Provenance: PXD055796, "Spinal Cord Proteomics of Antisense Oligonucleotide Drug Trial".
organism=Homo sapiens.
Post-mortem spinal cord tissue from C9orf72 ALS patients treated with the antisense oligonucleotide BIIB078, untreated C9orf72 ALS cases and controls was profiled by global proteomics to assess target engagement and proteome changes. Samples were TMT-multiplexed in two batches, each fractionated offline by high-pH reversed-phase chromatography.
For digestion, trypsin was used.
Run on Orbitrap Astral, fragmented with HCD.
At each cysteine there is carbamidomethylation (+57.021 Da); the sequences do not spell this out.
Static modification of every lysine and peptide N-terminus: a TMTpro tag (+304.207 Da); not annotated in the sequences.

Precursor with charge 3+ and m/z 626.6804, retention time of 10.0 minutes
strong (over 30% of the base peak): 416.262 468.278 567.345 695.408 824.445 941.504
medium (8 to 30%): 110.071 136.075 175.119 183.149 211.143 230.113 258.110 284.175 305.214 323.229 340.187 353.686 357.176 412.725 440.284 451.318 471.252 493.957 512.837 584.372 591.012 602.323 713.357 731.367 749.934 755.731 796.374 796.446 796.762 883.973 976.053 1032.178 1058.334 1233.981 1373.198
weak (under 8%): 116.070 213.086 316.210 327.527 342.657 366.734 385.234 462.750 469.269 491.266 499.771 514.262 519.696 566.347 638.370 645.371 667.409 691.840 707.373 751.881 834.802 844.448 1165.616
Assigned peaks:
immonium Y	136.075
y1	175.119
LP-CO internal	183.149
LP internal	211.143
QE-CO internal	230.113
QE internal	258.110
tag ion	305.214
ELP internal	340.187
y7-H2O^2	357.176
y4	416.262
a1	440.284
b1	468.278
y9^2	471.252
y5-NH3	514.262
b2	567.345
y6	602.323
a3	667.409
b3	695.408
y7-H2O	713.357
y7	731.367
b4	824.445
y8	844.448
y9	941.504
y11-H2O	1165.616
Best match: YVQELPLEADGALR [secure, 99%]
Mods: only the fixed ones
Molecular formula: C78[13C]7H137N19[15N]2O26
Calculated monoisotopic mass: 1877.0219 Da
Error: -1.4 ppm
Matched intensity: 62%
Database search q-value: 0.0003
Organism: Homo sapiens
Residues whose order the peaks leave open: A9-D10, G11-L13